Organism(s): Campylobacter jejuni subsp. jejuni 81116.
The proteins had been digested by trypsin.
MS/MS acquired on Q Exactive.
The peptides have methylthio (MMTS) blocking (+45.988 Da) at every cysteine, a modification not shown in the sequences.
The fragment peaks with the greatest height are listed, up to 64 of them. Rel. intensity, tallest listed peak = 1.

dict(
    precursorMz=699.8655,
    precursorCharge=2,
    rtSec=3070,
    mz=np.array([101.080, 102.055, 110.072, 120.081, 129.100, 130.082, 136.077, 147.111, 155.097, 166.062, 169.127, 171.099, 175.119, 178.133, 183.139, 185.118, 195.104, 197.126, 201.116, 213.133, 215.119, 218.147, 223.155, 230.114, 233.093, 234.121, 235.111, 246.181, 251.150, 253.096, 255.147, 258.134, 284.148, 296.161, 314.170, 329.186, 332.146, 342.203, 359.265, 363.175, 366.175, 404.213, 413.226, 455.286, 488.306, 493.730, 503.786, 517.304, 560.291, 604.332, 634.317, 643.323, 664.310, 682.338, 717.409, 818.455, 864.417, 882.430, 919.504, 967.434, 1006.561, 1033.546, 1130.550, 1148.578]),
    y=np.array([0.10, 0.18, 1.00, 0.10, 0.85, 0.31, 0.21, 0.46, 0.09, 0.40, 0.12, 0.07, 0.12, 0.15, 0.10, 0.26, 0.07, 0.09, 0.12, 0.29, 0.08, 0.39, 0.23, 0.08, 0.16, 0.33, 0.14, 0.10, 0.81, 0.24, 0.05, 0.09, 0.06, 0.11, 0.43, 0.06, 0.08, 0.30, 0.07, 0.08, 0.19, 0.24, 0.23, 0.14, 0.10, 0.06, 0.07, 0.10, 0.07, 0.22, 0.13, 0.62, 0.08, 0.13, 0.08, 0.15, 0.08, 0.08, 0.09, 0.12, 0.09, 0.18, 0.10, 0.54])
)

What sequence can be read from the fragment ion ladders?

The precursor sits at m/z 699.8655 with charge 2+, so the neutral mass is 1397.716 Da.

y series | from C-terminus | start H2O + H+ (19.018):
y1 147.111: +128.093 = K
y2 218.147: +71.036 = A
y(n) 404.213: +186.066 = a gap (could be W, or A + D, or E + G, in either order)
y(n) 517.304: +113.091 = L/I
y(n) 604.332: +87.028 = S
y(n) 717.409: +113.077 = L/I
y(n) 818.455: +101.046 = T
y(n) 919.504: +101.049 = T
y(n) 1033.546: +114.042 = N
y(n) 1148.578: +115.032 = D
From the end of the y ladder to the whole peptide (MH+): 250.15 = a gap (could be H + L/I, in either order)

b series, N-terminal residue first, counted from a proton (1.007):
b2 251.150: +250.143 = a gap (could be H + L/I, in either order)
b3 366.175: +115.025 = D
b(n) 882.430: +516.255 = unidentified residues

From these steps alone: (250.143 Da)DNTTLSL(186.066 Da)AK. Mass does not tell L from I, so L stands for either.

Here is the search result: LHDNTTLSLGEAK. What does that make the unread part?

LH accounts for the 250.143 gap (calc. 250.143).
GE accounts for the 186.066 gap (calc. 186.064).
Calculated mass 1397.715 Da; observed 1397.716 Da.

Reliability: high, 99%
Peak annotations:
| m/z | ion |
|---|---|
| 147.111 | y1+ |
| 218.147 | y2+ |
| 404.213 | y4+ |
| 517.304 | y5+ |
| 604.332 | y6+ |
| 717.409 | y7+ |
| 818.455 | y8+ |
| 919.504 | y9+ |
| 1033.546 | y10+ |
| 1148.578 | y11+ |
| 643.323 | y12++ |
| 251.150 | b2+ |
| 366.175 | b3+ |
| 882.430 | b8+ |
| 129.100 | y1-H2O+ |
| 329.186 | y3-H2O+ |
| 1130.550 | y11-H2O+ |
| 634.317 | y12-H2O++ |
| 664.310 | b6-H2O+ |
| 864.417 | b8-H2O+ |
| 223.155 | a2+ |
| 102.055 | immonium E |
| 110.072 | immonium H |